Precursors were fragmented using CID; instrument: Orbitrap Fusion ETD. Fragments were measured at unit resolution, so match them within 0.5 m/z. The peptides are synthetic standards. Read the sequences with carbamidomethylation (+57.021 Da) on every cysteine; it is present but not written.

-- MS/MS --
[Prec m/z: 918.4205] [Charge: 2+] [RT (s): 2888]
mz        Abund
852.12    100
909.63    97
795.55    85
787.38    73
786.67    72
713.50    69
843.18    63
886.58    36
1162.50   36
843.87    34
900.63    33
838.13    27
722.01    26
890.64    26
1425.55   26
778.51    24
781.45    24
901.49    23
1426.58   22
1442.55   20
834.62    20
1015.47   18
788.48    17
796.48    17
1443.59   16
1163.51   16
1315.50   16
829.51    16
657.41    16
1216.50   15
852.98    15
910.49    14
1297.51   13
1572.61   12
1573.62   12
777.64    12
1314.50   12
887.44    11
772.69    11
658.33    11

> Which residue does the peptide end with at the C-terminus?
Aspartate, symbol D.

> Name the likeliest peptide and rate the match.
QELSSEFEHLNQFLD 90%

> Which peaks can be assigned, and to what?
b6-NH3 at 657.41 | b12++ at 722.01 | b13++ at 795.55 | b14++ at 852.12 | y7 at 886.58 | y7 13C at 887.44 | precursor-H2O++ at 909.63 | y8 at 1015.47 | y9 at 1162.50 | y9 13C at 1163.51 | b11-NH3 at 1297.51 | b11 at 1314.50 | b12-NH3 at 1425.55 | b12-NH3 13C at 1426.58 | b12 at 1442.55 | b12 13C at 1443.59 | b13-NH3 at 1572.61 | b13-NH3 13C at 1573.62

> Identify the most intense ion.
It is b14++ at m/z 852.12: the first 14 residues (QELSSEFEHLNQFL), charge 2+.